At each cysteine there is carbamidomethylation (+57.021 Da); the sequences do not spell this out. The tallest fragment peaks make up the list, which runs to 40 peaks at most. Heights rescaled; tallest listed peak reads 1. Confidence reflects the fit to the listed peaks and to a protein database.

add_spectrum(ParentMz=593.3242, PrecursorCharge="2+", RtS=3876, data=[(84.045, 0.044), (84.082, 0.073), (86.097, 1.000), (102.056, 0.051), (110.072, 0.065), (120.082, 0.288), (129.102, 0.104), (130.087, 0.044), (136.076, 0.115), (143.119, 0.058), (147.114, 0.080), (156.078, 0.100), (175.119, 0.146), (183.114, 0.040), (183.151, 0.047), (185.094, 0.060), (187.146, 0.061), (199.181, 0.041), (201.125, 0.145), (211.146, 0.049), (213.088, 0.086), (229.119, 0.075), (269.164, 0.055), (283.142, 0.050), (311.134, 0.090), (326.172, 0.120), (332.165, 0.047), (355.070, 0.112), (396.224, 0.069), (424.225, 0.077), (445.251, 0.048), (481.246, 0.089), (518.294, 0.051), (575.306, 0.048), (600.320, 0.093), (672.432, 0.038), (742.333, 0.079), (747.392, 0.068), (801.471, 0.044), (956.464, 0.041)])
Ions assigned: {"86.097": "immonium L/I", "120.082": "immonium F", "326.172": "b3", "156.078": "y1", "600.320": "y5", "213.088": "b2", "747.392": "y6", "110.072": "immonium H", "185.094": "a2", "269.164": "y2", "211.146": "PI internal", "445.251": "LFPS internal", "332.165": "FPS internal", "183.151": "PI-CO internal"}
Best candidate: DPILFPSFIH - 99%
Modifications: none
Theoretical neutral mass: 1184.6230 Da
Bonds covered: 6 of 9
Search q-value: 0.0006
Organism: Homo sapiens
Measured neutral mass: 1184.634 Da
Cleavage: one end was not made by the enzyme

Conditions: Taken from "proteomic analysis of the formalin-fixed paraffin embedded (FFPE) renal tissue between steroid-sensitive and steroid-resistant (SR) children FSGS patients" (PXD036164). Species sampled: Homo sapiens. Proteolysis: trypsin. MS/MS on Q Exactive HF, fragmentation by HCD.